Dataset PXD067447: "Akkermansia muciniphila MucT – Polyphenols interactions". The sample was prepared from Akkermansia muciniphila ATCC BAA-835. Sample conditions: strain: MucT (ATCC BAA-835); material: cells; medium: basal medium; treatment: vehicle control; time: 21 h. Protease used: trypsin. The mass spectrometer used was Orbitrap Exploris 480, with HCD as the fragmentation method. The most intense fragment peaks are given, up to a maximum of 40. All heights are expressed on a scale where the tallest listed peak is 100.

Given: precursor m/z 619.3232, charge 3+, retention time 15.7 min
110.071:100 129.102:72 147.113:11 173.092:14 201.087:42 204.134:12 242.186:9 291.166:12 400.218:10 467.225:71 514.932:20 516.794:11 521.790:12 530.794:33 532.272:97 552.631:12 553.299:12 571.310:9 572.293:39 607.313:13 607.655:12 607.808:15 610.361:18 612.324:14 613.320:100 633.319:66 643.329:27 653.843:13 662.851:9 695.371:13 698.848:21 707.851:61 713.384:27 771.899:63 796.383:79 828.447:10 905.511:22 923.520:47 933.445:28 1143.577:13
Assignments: y1 at 147.113, y2 at 204.134, y3 at 291.166, y6 at 532.272, y7 at 633.319, y8 at 796.383, y9 at 933.445, y9++ at 467.225, y11 at 1143.577, y11++ at 572.293, y12++ at 607.808, y13++ at 643.329, y14++ at 707.851, y15++ at 771.899, y15+++ at 514.932, y16++ at 828.447, y16+++ at 552.631, b2 at 201.087, b5 at 571.310, b7 at 713.384, b9 at 923.520, b10++ at 530.794, b11++ at 612.324, b12++ at 662.851, y1-H2O at 129.102, y14-H2O++ at 698.848, b5-H2O at 553.299, b7-H2O at 695.371, b9-H2O at 905.511, b10-H2O++ at 521.790, b12-H2O++ at 653.843, a2 at 173.092, precursor-H2O+++ at 613.320, internal-IK at 242.186, internal-KEAA at 400.218, imm(H) at 110.071
Peptide call: EAIKEAAPLHYTPGSSGK
Est. probability: 0.99
Competing matches: none close
Modified residues: none | Calculated mass: 1854.9476 Da | Mass error: +0.1 ppm | Matched intensity: 96% | Bond coverage: 13 of 17 | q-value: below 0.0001 | From protein: Uncharacterized protein (Amuc_1936, B2UNN3) | Location: 101-118 | Taxon: Akkermansia muciniphila | Neutral mass: 1854.948 Da | Order not fixed by the main ion series: E1-A2, P8-L9, P13-S15